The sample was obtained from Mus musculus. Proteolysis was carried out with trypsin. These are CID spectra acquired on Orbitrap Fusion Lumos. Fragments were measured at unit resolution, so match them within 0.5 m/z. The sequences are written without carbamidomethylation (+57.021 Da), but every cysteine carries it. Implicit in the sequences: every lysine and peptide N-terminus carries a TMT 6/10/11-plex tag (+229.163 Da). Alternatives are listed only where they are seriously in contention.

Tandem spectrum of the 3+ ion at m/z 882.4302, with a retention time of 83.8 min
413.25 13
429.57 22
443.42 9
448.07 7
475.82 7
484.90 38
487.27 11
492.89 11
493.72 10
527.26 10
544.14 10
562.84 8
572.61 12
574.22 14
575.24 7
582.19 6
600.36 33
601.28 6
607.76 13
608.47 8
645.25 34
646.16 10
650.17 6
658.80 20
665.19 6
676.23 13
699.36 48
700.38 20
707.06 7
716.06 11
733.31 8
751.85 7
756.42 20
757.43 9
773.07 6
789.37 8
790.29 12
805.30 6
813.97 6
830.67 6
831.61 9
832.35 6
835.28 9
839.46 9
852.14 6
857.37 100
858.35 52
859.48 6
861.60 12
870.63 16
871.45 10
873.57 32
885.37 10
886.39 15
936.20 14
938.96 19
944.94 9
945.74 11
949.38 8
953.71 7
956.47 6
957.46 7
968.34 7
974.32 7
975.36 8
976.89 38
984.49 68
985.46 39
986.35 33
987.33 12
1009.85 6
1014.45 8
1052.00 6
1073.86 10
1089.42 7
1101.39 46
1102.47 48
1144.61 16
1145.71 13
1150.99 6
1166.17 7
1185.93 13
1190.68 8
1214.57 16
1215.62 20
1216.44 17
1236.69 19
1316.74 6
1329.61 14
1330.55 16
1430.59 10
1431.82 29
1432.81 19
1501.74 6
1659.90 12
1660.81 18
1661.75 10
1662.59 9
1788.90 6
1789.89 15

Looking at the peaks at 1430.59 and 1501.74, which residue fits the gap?
Here the gap is 71.15, a match for alanine (A) with its residue mass of 71.04.

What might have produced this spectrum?
1. IGSIVGEVCATDLDEPDTMHTR [99%]

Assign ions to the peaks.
{"413.25": "y3", "487.27": "b3", "527.26": "y4-NH3", "544.14": "y4", "600.36": "b4", "601.28": "b4 iso1", "607.76": "y10++", "645.25": "y5", "646.16": "y5 iso1", "658.80": "b11++", "665.19": "y11++", "699.36": "b5", "700.38": "b5 iso1", "716.06": "y12++", "756.42": "b6", "757.43": "b6 iso1", "773.07": "b13++", "831.61": "y14++", "857.37": "y7", "858.35": "y7 iso1", "885.37": "b7", "945.74": "y16++", "968.34": "y8-H2O", "974.32": "y17++", "984.49": "b8", "985.46": "b8 iso1", "986.35": "y8", "987.33": "y8 iso1", "1014.45": "y18-H2O++", "1052.00": "b18++", "1101.39": "y9", "1144.61": "b9", "1145.71": "b9 iso1", "1185.93": "b20++", "1214.57": "y10", "1215.62": "b10", "1216.44": "b10 iso1", "1316.74": "b11", "1329.61": "y11", "1430.59": "y12", "1431.82": "b12", "1432.81": "b12 iso1", "1501.74": "y13", "1659.90": "b14", "1788.90": "b15"}

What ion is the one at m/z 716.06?
The peak at m/z 716.06 belongs to y12++, i.e. the last 12 residues (TDLDEPDTMHTR), charge 2+.